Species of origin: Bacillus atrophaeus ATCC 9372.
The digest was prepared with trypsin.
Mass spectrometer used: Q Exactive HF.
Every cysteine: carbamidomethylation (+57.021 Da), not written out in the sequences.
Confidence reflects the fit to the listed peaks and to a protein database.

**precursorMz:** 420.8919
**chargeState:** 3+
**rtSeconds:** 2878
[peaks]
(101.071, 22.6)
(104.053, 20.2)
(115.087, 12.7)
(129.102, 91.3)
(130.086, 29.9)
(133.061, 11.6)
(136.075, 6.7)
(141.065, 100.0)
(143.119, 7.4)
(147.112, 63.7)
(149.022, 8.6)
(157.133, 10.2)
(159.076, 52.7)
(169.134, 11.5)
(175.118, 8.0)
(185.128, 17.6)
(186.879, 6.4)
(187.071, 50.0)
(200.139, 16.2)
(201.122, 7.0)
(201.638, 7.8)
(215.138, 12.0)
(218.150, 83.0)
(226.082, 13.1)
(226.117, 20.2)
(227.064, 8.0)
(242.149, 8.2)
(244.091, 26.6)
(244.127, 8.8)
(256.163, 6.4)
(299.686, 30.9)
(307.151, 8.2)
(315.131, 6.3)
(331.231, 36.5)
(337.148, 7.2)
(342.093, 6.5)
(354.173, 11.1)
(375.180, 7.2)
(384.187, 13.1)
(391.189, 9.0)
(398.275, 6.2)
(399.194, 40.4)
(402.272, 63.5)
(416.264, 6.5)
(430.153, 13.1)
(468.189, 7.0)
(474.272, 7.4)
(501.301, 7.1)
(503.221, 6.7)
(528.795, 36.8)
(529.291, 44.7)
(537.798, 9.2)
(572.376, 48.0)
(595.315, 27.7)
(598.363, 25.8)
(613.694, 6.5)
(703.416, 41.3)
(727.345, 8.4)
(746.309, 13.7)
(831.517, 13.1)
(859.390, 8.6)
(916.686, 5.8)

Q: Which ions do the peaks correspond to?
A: 147.112 = y1 +K, 218.150 = y2 +A, 331.231 = y3 +L, 402.272 = y4 +A, 201.638 = y4²⁺, 572.376 = y6 +GI, 703.416 = y7 +M, 831.517 = y8 +K, 416.264 = y8²⁺, 537.798 = y10²⁺ +QD, 595.315 = y11²⁺ +D, 187.071 = b2 +AD, 315.131 = b3 +Q, 430.153 = b4 +D, 746.309 = b7 +KMG, 859.390 = b8 +I, 129.102 = y1-H2O, 130.086 = y1-NH3, 200.139 = y2-H2O, 201.122 = y2-NH3, 528.795 = y10-H2O²⁺, 529.291 = y10-NH3²⁺, 159.076 = a2, 157.133 = internal IA-CO, 185.128 = internal IA, 242.149 = internal GIA, 244.091 = internal DQ, 244.127 = internal DK, 256.163 = internal ALA, 101.071 = Q immonium, 104.053 = M immonium

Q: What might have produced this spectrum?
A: ADQDKMGIALAK (prob. 99%)